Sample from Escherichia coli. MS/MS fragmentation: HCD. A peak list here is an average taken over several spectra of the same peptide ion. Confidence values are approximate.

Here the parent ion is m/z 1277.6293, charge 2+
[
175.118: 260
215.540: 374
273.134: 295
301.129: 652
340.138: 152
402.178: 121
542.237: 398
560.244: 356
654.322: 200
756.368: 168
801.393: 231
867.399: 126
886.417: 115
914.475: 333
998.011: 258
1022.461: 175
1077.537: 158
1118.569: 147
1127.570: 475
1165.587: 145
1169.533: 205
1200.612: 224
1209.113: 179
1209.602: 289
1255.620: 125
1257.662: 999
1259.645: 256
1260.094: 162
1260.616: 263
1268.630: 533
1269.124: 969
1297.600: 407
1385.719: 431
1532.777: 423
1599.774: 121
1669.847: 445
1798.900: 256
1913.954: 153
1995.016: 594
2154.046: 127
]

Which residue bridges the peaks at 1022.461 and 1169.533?
The peaks are 147.072 apart, matching phenylalanine (F) with residue mass 147.068.

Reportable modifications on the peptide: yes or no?
No, there is none to report.

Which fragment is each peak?
y1 +R at 175.118, y5 at 654.322, y6 +F at 801.393, y7 +L at 914.475, y10 +PFV at 1257.662, y11 +Q at 1385.719, y12 +F at 1532.777, y13 +H at 1669.847, y14 +E at 1798.900, y16 +PV at 1995.016, y16^2 at 998.011, y19^2 +TGT at 1127.570, y20^2 +Y at 1209.113, b2 +HY at 301.129, b3 +T at 402.178, b5 +GT at 560.244, b7 +PV at 756.368, b9 +EH at 1022.461, b10 +F at 1169.533, b11 +Q at 1297.600, y19-H2O^2 at 1118.569, b5-H2O at 542.237, b8-H2O at 867.399, a2 at 273.134, precursor-H2O^2 at 1268.630, precursor-NH3^2 at 1269.124, y20^2 13C at 1209.602

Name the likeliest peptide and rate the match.
HYTGTPVEHFQPFVLFTNYTR (confidence 99%)

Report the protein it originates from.
AMP nucleosidase (amn, P0AE12), residues 188 to 208.

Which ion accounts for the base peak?
You are looking at y10 at m/z 1257.662, which corresponds to the last 10 residues (PFVLFTNYTR), charge 1+.

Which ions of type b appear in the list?
b2, b3, b5, b7, b9, b10 and b11.